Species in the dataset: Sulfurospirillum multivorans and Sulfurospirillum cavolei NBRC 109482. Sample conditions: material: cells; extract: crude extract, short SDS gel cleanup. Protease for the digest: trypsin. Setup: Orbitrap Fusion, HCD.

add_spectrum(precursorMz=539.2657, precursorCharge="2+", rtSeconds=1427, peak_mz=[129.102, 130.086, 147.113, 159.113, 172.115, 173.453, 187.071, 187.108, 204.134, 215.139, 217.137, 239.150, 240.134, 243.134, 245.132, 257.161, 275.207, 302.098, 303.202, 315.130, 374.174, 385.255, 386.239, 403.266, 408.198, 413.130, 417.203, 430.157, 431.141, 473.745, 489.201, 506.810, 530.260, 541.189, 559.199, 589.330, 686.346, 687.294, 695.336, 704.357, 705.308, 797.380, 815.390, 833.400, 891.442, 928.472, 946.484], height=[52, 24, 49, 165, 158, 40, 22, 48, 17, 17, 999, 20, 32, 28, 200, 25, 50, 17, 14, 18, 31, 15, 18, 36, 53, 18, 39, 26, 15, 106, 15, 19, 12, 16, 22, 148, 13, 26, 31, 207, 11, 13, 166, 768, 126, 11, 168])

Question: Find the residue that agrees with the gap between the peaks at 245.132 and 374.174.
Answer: Gap of 129.042 observed, consistent with residue mass 129.043 for glutamate (E).

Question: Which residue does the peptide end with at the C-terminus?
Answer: Lysine, written K.

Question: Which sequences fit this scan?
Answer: MLETAEQQK
Match probability: 0.99

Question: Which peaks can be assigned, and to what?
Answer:
129.102  y1-H2O
130.086  y1-NH3
147.113  y1
215.139  int(LE-CO)
217.137  a2
243.134  int(LE)
245.132  b2
257.161  y2-H2O
374.174  b3
408.198  y7-H2O^2+
417.203  y7^2+
473.745  y8^2+
530.260  prec-H2O^2+
686.346  y6-H2O
704.357  y6
815.390  y7-H2O
833.400  y7
928.472  y8-H2O
946.484  y8

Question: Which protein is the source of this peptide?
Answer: Integrase (CFH80_04500, A0A2D3WFM4, Sulfurospirillum cavolei), residues 67 to 75 (other genes whose proteins hold it: 2).

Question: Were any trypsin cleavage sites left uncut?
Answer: Missed cleavages: none.